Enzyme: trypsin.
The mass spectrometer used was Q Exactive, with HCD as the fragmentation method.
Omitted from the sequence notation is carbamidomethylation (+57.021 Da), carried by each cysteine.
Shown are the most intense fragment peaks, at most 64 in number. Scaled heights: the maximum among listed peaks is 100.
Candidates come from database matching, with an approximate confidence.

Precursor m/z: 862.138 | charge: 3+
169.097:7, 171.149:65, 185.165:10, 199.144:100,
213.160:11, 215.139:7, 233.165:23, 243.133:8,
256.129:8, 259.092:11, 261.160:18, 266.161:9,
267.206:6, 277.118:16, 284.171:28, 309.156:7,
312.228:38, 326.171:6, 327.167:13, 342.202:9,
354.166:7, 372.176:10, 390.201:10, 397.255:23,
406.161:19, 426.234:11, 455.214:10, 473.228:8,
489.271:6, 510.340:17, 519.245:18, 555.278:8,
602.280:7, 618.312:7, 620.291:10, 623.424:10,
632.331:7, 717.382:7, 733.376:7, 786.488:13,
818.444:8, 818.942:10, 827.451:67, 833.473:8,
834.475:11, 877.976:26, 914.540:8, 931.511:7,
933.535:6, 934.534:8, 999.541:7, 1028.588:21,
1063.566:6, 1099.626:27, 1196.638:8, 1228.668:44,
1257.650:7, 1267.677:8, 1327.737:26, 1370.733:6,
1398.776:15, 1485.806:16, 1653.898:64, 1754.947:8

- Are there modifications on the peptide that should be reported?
  Negative.

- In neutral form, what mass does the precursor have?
  Applying (m/z − 1.00728) × 3 yields 2583.392 Da.

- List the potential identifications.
  VVLFEELTPASAVEANQYLIIHK (firm, 99%)

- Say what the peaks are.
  [(169.10, "int. PA"), (171.15, "a2"), (185.17, "int. VL-CO"), (199.14, "b2"), (213.16, "int. VL"), (215.14, "int. LT"), (233.17, "int. LF-CO"), (243.13, "int. EL"), (256.13, "int. PAS"), (259.09, "int. EE"), (261.16, "int. LF"), (266.16, "y2-H2O"), (277.12, "int. FE"), (284.17, "y2"), (312.23, "b3"), (327.17, "int. PASA"), (354.17, "int. EEL-H2O"), (372.18, "int. EEL"), (390.20, "int. LFE"), (397.26, "y3"), (406.16, "int. FEE"), (426.23, "int. PASAV"), (473.23, "int. EELT"), (489.27, "int. VLFE"), (510.34, "y4"), (519.25, "int. LFEE"), (555.28, "int. PASAVE"), (623.42, "y5"), (717.38, "b6"), (786.49, "y6"), (818.44, "y15-H2O(2+)"), (818.94, "y15-NH3(2+)"), (827.45, "y15(2+)"), (877.98, "y16(2+)"), (914.54, "y7"), (931.51, "b8"), (1028.59, "y8"), (1063.57, "y19(2+)"), (1099.63, "y9"), (1228.67, "y10"), (1327.74, "y11"), (1398.78, "y12"), (1653.90, "y15"), (1754.95, "y16")]

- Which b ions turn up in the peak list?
  b2, b3, b6 and b8.